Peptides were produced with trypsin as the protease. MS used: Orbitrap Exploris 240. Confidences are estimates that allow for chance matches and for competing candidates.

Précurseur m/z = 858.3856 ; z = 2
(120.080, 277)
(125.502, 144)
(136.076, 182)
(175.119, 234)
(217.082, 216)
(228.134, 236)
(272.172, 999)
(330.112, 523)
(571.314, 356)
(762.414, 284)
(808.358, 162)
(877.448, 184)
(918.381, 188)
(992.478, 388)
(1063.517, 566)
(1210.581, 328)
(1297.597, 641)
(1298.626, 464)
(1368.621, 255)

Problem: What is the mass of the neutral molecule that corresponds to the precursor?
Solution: 1714.757 Da [(m/z − 1.00728) × 2].

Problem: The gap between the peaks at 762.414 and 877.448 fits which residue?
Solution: The gap amounts to 115.034; the matching residue is aspartate (D) at residue mass 115.027.

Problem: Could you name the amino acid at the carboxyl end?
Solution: That is arginine (R).

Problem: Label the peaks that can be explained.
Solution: y1 = 175.12; y6 = 762.41; y7 = 877.45; y8 = 992.48; y9 = 1063.52; y10 = 1210.58; y11 = 1297.60; y12 = 1368.62; b2 = 217.08; b3-H2O = 330.11; imm. F = 120.08

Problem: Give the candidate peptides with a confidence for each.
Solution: ESMASFADDTMIIER (confidence 0.99)

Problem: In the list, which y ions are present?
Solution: y1, y6, y7, y8, y9, y10, y11 and y12.

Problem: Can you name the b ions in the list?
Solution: b2.

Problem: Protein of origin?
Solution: Biotin carboxylase (lpg1829, Q5ZUG9, Legionella pneumophila), residues 210 to 224.

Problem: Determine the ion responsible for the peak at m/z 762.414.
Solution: It is y6 at m/z 762.414: the last 6 residues (TMIIER), charge 1+.